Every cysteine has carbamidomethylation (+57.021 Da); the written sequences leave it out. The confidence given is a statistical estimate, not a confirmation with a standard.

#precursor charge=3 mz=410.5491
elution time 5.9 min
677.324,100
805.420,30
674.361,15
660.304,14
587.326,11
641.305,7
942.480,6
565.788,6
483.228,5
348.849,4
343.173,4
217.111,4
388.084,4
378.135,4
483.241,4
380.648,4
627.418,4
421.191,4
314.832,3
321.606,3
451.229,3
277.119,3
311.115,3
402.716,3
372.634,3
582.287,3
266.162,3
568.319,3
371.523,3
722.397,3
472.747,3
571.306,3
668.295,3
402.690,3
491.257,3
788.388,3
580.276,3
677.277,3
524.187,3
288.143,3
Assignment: VSTHKPEFER [confident, 99%]
Calculated mass: 1228.6200 Da
Error: +4.4 ppm
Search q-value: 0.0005
Residues whose order the peaks leave open: S2-T3, F8-R10
Peak labels:
677.324,100 y5
805.420,30 y6
674.361,15 none
660.304,14 y5-NH3
587.326,11 none
641.305,7 none
942.480,6 y7
565.788,6 y9²⁺
483.228,5 none
348.849,4 none
343.173,4 none
217.111,4 y3-H2O²⁺
388.084,4 none
378.135,4 none
483.241,4 none
380.648,4 none
627.418,4 none
421.191,4 none
314.832,3 y7³⁺
321.606,3 none
451.229,3 y3
277.119,3 int. EF
311.115,3 none
402.716,3 none
372.634,3 none
582.287,3 none
266.162,3 int. HK
568.319,3 none
371.523,3 none
722.397,3 none
472.747,3 none
571.306,3 none
668.295,3 none
402.690,3 none
491.257,3 none
788.388,3 y6-NH3
580.276,3 y4
677.277,3 none
524.187,3 none
288.143,3 none

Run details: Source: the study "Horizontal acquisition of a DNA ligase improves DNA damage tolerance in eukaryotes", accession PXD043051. The sample originates from Adineta vaga. Sample conditions: material: whole animal soluble protein extract. Proteins were subjected to digestion with trypsin. Tandem mass spectra were obtained on timsTOF Pro.